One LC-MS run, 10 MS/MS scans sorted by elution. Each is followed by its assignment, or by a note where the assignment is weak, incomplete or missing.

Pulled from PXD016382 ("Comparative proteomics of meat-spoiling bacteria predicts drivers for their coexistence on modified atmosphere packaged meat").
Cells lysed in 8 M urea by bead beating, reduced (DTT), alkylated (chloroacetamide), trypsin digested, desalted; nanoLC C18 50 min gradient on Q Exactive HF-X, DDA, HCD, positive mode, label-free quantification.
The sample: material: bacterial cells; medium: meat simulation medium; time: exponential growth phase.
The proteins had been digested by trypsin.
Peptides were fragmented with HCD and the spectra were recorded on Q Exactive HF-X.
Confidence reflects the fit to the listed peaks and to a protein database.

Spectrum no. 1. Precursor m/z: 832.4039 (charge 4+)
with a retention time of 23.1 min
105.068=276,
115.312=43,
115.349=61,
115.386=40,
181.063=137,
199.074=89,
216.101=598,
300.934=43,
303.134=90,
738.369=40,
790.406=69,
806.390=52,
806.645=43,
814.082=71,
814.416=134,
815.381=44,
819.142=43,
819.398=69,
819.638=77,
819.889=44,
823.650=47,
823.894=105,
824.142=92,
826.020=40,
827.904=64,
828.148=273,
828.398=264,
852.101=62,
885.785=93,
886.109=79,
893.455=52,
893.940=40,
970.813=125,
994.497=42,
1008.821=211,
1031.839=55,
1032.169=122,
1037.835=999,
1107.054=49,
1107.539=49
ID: SQSN[Ammonia-loss]NGTTNARPQTTGTGTTRPQSNGPAASNNR, probability 10%; else SQSNNGTTN[Ammonia-loss]ARPQTTGTGTTRPQSNGPAASNNR, probability 10%; else SQSNN[Ammonia-loss]GTTNARPQTTGTGTTRPQSNGPAASNNR, probability 10%
Observed mass: 3325.586 Da
Interpreted peaks (first sequence): 814.42 y16²⁺; 893.46 y18²⁺; 994.50 y20²⁺; 1107.05 y22²⁺; 738.37 y22³⁺; 790.41 y23³⁺; 814.08 y24³⁺; 852.10 y25³⁺; 885.79 y26³⁺; 1008.82 y30³⁺; 1037.84 y31³⁺; 216.10 b2; 303.13 b3; 199.07 b2-NH3; 827.90 prec-H2O⁴⁺; 828.15 prec-NH3⁴⁺; 828.40 prec-NH3⁴⁺ M+1

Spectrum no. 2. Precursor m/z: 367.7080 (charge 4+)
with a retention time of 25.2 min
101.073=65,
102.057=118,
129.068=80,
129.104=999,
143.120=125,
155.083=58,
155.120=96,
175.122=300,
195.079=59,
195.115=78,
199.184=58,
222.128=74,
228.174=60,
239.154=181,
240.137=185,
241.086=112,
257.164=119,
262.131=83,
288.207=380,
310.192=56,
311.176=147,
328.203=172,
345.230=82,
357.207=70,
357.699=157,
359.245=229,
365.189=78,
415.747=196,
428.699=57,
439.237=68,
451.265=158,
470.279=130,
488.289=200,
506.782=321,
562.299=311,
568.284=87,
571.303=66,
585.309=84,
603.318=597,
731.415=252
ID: unassigned
Observed mass: 1466.803 Da

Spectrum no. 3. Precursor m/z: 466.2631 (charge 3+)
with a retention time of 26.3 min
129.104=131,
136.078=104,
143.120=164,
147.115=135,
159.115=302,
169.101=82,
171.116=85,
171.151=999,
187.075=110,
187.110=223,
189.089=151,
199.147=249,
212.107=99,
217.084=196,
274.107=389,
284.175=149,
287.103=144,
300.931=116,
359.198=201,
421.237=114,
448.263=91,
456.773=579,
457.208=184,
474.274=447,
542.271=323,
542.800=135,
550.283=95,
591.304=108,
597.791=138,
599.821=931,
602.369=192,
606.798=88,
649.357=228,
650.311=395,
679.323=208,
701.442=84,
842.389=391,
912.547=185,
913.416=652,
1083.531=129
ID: VVNGN[Deamidated]PNVKPTTR, probability 85%; else VVN[Deamidated]GNPNVKPTTR, probability 10%
Theoretical neutral mass: 1395.7470 Da; Cleavages seen: 7 of 12; Observed mass: 1395.767 Da
Interpreted peaks (first sequence): 474.27 y4; 602.37 y5; 701.44 y6; 912.55 y8; 456.77 y8²⁺; 542.80 y10²⁺; 599.82 y11²⁺; 649.36 y12²⁺; 199.15 b2; 448.26 y8-NH3²⁺; 591.30 y11-NH3²⁺; 171.15 a2; 212.11 internal-PN; 287.10 internal-NGN[Deamidated]

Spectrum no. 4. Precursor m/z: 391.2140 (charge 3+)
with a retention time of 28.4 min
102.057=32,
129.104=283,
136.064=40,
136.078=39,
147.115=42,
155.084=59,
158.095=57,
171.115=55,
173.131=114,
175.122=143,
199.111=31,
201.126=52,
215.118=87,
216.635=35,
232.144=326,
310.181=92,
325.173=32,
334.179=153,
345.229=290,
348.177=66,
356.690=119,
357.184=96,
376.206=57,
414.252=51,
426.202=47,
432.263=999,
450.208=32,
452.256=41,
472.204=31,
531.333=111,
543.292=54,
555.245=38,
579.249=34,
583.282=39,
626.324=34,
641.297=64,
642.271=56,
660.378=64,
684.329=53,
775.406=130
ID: NT[Dehydrated]AKDEVSLGR, probability 85%
Theoretical neutral mass: 1170.5993 Da; Cleavages seen: 8 of 10; Observed mass: 1170.620 Da
Interpreted peaks: 175.12 y1; 232.14 y2; 345.23 y3; 432.26 y4; 216.64 y4²⁺; 531.33 y5; 660.38 y6; 775.41 y7; 452.26 y8²⁺; 641.30 b6; 158.10 y1-NH3; 215.12 y2-NH3; 414.25 y4-H2O; 155.08 internal-T[Dehydrated]A; 171.12 internal-LG; 173.13 internal-SL-CO; 201.13 internal-SL; 102.06 imm E

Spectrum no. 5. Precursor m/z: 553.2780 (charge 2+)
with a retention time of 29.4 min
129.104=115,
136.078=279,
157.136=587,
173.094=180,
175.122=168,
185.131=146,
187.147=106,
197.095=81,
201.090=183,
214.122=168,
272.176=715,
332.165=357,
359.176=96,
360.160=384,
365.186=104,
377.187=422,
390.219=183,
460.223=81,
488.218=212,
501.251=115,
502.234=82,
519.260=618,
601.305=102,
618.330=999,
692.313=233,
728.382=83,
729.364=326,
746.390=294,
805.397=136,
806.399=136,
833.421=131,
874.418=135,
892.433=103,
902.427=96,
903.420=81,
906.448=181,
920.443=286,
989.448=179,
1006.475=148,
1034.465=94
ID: VNYQ[Ammonia-loss]VENTR, probability 40%; else VN[Ammonia-loss]YQVENTR, probability 10%
Observed mass: 1104.541 Da
Interpreted peaks (first sequence): 175.12 y1; 390.22 y3; 519.26 y4; 618.33 y5; 729.36 y6; 365.19 y6²⁺; 892.43 y7; 1006.48 y8; 214.12 b2; 377.19 b3; 488.22 b4; 501.25 y4-H2O; 502.23 y4-NH3; 601.31 y5-NH3; 874.42 y7-H2O; 989.45 y8-NH3; 197.10 b2-NH3; 359.18 b3-H2O; 360.16 b3-NH3; 460.22 a4; 136.08 imm Y

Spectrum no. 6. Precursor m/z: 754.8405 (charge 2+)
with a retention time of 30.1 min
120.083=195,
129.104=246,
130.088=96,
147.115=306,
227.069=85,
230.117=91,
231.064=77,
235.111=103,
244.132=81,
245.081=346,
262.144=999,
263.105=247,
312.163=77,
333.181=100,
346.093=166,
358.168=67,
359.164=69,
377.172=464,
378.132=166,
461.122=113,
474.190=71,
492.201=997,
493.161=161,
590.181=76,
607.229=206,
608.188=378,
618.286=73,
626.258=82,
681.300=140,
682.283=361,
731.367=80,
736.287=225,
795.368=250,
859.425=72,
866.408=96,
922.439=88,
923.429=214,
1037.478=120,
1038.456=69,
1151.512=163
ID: EDINNGAISM[Oxidation]N[Deamidated]GEK, probability 95%
Theoretical neutral mass: 1507.6461 Da; Cleavages seen: 9 of 13; Observed mass: 1507.666 Da
Interpreted peaks: 147.12 y1; 333.18 y3; 682.28 y6; 795.37 y7; 866.41 y8; 923.43 y9; 1037.48 y10; 1151.51 y11; 245.08 b2; 358.17 b3; 129.10 y1-H2O; 130.09 y1-NH3; 618.29 y6-CH4SO; 731.37 y7-CH4SO; 859.43 y9-CH4SO; 227.07 b2-H2O; 626.26 b6-NH3

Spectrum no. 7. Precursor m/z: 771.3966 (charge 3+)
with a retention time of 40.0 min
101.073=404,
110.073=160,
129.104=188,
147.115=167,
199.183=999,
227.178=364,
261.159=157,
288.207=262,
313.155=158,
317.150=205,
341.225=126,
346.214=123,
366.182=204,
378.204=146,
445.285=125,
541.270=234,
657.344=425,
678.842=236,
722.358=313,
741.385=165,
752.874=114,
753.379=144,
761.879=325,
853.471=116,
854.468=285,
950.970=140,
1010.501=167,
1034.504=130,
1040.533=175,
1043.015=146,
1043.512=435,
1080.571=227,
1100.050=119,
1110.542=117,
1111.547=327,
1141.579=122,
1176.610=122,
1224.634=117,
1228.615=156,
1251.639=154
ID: IINASSQ[Ammonia-loss]AGHVGNPELTVYSGSK, probability 65%
Observed mass: 2311.168 Da
Interpreted peaks: 147.12 y1; 378.20 y4; 541.27 y5; 741.39 y7; 854.47 y8; 1080.57 y10; 1251.64 y12; 950.97 y19²⁺; 1043.51 y21²⁺; 1100.05 y22²⁺; 227.18 b2; 341.23 b3; 129.10 y1-H2O; 1176.61 y11-H2O; 1034.50 y21-H2O²⁺; 199.18 a2; 110.07 imm H

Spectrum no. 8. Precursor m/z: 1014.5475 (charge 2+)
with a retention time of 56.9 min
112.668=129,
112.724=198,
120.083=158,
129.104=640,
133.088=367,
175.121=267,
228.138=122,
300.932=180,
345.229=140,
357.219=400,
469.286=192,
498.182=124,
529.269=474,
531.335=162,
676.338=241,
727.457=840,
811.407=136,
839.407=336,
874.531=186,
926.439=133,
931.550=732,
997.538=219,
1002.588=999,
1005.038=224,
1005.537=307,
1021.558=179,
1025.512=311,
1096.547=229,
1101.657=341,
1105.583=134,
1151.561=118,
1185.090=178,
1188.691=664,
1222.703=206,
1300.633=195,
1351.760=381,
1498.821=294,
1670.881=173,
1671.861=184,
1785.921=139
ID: KIDGDFYSVAGFPVSVVAR with an M+1 precursor, probability 99%
Theoretical neutral mass: 2026.0524 Da; Cleavages seen: 13 of 18; Observed mass: 2027.080 Da (M+1 peak)
Interpreted peaks: 175.12 y1; 345.23 y3; 531.34 y5; 727.46 y7; 874.53 y8; 931.55 y9; 1002.59 y10; 1101.66 y11; 1188.69 y12; 1351.76 y13; 1498.82 y14; 1670.88 y16; 1785.92 y17; 357.22 b3; 529.27 b5; 676.34 b6; 839.41 b7; 926.44 b8; 1025.51 b9; 1096.55 b10; 1300.63 b12; 811.41 a7; 1005.04 prec-H2O²⁺; 1005.54 prec-NH3²⁺; 228.14 internal-VAG; 120.08 imm F

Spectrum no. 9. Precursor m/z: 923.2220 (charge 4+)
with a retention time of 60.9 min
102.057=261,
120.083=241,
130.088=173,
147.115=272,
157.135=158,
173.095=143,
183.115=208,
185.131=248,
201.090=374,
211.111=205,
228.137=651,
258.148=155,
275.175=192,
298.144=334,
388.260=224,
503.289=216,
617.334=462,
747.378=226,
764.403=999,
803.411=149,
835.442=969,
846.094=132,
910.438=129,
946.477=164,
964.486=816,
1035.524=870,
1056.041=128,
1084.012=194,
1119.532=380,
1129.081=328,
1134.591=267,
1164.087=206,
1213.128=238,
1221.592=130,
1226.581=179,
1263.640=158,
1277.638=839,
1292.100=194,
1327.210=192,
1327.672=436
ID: LNTDYVDTLLLHRPDTLM[Oxidation]EPAEVAEAFNDLQK with an M+2 precursor, probability 85%
Theoretical neutral mass: 3686.8138 Da; Cleavages seen: 13 of 31; Observed mass: 3688.859 Da (M+2 peak)
Interpreted peaks: 147.12 y1; 275.18 y2; 388.26 y3; 503.29 y4; 617.33 y5; 764.40 y6; 835.44 y7; 964.49 y8; 1035.52 y9; 1134.59 y10; 1263.64 y11; 228.14 b2; 1129.08 b19²⁺; 1213.13 b21²⁺; 1277.64 b22²⁺; 130.09 y1-NH3; 258.15 y2-NH3; 747.38 y6-NH3; 946.48 y8-H2O; 211.11 b2-NH3; 1056.04 b18-NH3²⁺; 173.10 internal-AE-CO; 201.09 internal-AE; 298.14 internal-EPA; 102.06 imm E; 120.08 imm F

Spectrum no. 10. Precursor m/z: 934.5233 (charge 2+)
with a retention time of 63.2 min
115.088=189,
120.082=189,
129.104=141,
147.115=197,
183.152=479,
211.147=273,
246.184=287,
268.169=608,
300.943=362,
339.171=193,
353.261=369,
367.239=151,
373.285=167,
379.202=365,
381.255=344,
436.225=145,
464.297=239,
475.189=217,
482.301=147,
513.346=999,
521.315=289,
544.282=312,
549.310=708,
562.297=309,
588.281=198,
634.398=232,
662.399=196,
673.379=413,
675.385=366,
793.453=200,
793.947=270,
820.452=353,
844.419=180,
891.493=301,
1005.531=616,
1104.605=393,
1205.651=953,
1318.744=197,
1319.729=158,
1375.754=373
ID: not identified
Observed mass: 1867.032 Da